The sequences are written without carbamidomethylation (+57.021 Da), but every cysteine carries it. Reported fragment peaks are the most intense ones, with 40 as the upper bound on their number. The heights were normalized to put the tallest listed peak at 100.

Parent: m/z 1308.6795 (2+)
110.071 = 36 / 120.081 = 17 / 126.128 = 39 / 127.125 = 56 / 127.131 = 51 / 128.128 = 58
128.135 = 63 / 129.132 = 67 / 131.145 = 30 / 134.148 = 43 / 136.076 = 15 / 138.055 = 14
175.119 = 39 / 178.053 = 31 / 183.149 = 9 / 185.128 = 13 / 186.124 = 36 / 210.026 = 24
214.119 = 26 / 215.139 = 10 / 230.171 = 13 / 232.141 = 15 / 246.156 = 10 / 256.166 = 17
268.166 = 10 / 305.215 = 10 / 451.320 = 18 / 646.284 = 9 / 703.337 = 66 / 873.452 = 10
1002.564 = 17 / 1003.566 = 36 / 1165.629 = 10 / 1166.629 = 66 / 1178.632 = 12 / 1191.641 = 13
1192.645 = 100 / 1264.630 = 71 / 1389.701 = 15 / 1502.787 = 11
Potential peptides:
  LAALTPGFTGADISNVCNEAALIAAR, uncertain
Observed mass: 2615.344 Da
Interpreted peaks:
110.071 = 36 "?" / 120.081 = 17 "Imm-F" / 126.128 = 39 "?" / 127.125 = 56 "?" / 127.131 = 51 "?" / 128.128 = 58 "?"
128.135 = 63 "?" / 129.132 = 67 "?" / 131.145 = 30 "?" / 134.148 = 43 "?" / 136.076 = 15 "?" / 138.055 = 14 "?"
175.119 = 39 "y1" / 178.053 = 31 "?" / 183.149 = 9 "?" / 185.128 = 13 "b2" / 186.124 = 36 "?" / 210.026 = 24 "?"
214.119 = 26 "?" / 215.139 = 10 "?" / 230.171 = 13 "?" / 232.141 = 15 "?" / 246.156 = 10 "y2" / 256.166 = 17 "b3"
268.166 = 10 "?" / 305.215 = 10 "?" / 451.320 = 18 "?" / 646.284 = 9 "?" / 703.337 = 66 "?" / 873.452 = 10 "?"
1002.564 = 17 "?" / 1003.566 = 36 "?" / 1165.629 = 10 "?" / 1166.629 = 66 "?" / 1178.632 = 12 "?" / 1191.641 = 13 "?"
1192.645 = 100 "?" / 1264.630 = 71 "?" / 1389.701 = 15 "?" / 1502.787 = 11 "?"

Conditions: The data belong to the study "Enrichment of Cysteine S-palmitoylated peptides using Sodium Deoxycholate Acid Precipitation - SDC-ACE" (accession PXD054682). Species listed for the study: Acyrthosiphon pisum and Mus musculus. Sample details: material: tissue membrane protein fraction (pooled TMT mix of six tissues); tmt channels: kidney, heart, brain, liver, brown adipose tissue, white adipose tissue (2 replicates each), tissue mixture; extract: SDC-ACE enriched de-palmitoylated peptides; method: TMTpro labelling, high pH RP fractionation, Orbitrap Exploris 480, HCD; fraction: high pH fraction 03. Enzyme used for proteolysis: trypsin. Peptides were fragmented with HCD.